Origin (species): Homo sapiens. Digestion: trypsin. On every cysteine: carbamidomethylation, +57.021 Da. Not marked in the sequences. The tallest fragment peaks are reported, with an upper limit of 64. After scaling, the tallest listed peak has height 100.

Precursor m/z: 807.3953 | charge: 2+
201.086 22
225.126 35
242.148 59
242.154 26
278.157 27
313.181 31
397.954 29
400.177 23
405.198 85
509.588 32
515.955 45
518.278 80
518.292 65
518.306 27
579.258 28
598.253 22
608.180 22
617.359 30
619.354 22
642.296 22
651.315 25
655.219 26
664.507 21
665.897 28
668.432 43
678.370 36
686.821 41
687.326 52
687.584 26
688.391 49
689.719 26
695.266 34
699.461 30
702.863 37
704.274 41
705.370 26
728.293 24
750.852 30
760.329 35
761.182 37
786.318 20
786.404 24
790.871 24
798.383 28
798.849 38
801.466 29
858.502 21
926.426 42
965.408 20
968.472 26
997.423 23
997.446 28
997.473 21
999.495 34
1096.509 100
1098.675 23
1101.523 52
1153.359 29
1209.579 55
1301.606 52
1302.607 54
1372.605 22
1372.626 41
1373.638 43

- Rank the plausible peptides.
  {"IQAAEY(+79.97)GLAVLEEK": "99%"}

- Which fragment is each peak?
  {"b2-NH3+": 225.126, "b2+": 242.148, "b3+": 313.181, "y3+": 405.198, "y4+": 518.278, "y5+": 617.359, "y11-H2O++": 642.296, "y11++": 651.315, "y12++": 686.821, "y12++ isotope": 687.326, "y6+": 688.391, "y13++": 750.852, "p-H2O++": 798.383, "y7+": 801.466, "y8+": 858.502, "b9+": 997.446, "b10+": 1096.509, "y9+": 1101.523, "b11+": 1209.579, "y11+": 1301.606, "y11+ isotope": 1302.607, "y12+": 1372.626, "y12+ isotope": 1373.638}

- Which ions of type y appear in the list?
  y3, y4, y5, y6, y7, y8, y9, y11, y12 and y13.

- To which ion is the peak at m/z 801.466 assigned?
  It is y7+ at m/z 801.466: the last 7 residues (LAVLEEK), charge 1+.